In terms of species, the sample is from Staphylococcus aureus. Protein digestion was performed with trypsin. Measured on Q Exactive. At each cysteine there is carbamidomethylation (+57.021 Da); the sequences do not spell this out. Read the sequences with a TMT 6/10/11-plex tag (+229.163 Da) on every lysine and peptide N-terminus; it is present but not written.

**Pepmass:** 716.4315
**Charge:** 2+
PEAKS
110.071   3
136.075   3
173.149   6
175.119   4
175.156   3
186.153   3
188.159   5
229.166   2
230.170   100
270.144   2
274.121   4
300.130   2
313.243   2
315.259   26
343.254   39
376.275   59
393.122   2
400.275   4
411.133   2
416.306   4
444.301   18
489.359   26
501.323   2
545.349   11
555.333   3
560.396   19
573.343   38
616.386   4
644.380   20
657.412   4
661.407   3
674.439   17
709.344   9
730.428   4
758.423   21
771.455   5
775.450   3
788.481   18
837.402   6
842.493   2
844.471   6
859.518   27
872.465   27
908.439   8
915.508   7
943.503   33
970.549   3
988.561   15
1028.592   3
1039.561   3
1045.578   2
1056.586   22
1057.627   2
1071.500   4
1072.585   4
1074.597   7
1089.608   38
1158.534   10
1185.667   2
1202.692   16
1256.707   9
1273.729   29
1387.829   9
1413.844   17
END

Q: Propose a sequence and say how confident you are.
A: LTEANNALK [confident, 99%]

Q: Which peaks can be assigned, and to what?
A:
ion	m/z
y1	376.275
y2	489.359
y3	560.396
y4	674.439
y5	788.481
y6	859.518
y7	988.561
y8	1089.608
b1	343.254
b2	444.301
b3	573.343
b4	644.380
b5	758.423
b6	872.465
b7	943.503
b8	1056.586
y4-NH3	657.412
y5-NH3	771.455
y6-NH3	842.493
y7-H2O	970.549
y8-NH3	1072.585
b3-H2O	555.333
b8-NH3	1039.561
a1	315.259
a2	416.306
a3	545.349
a4	616.386
a5	730.428
a6	844.471
a7	915.508
a8	1028.592
internal-ANN	300.130
intact tag	230.170

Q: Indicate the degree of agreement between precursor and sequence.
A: Calculation gives m/z 716.4322, hence an error of -1.0 ppm.

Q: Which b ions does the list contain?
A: b1, b2, b3, b4, b5, b6, b7 and b8.

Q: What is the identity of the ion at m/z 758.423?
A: mz=758.423; ion=b5; description=the first 5 residues (LTEAN), charge 1+